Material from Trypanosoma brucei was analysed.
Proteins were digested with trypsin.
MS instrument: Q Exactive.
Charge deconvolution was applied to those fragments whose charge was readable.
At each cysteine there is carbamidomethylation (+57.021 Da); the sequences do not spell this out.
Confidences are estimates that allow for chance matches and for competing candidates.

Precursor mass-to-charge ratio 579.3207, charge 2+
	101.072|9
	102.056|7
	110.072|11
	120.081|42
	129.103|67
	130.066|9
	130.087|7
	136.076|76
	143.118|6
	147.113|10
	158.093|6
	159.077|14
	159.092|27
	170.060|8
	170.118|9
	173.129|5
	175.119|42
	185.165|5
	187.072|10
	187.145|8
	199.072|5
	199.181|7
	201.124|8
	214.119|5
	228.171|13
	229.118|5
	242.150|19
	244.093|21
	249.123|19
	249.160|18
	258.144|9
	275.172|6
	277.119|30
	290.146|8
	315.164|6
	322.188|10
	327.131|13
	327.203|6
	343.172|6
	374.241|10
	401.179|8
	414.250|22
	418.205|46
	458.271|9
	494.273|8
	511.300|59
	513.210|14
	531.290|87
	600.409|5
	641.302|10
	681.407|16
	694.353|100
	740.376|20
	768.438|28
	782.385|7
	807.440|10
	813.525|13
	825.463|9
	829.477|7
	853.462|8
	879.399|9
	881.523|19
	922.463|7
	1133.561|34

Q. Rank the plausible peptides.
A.
1. FELSGIPPAAR	99%

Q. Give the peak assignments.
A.
- imm. E, 102.056
- imm. F, 120.081
- y1-NH3, 158.093
- y1, 175.119
- a2, 249.123
- internal LSG, 258.144
- b2, 277.119
- y4, 414.250
- y5-NH3, 494.273
- y5, 511.300
- y7, 681.407
- y8, 768.438
- y9, 881.523

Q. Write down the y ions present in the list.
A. y1, y4, y5, y7, y8 and y9.

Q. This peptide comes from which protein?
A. Glucose-regulated protein 78, putative (Tb11.02.5450, Q384Q5), residues 485 to 495.

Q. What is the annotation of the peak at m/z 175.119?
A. The ion observed at m/z 175.119 is y1. It represents the last residue (R), charge 1+.

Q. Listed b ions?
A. b2.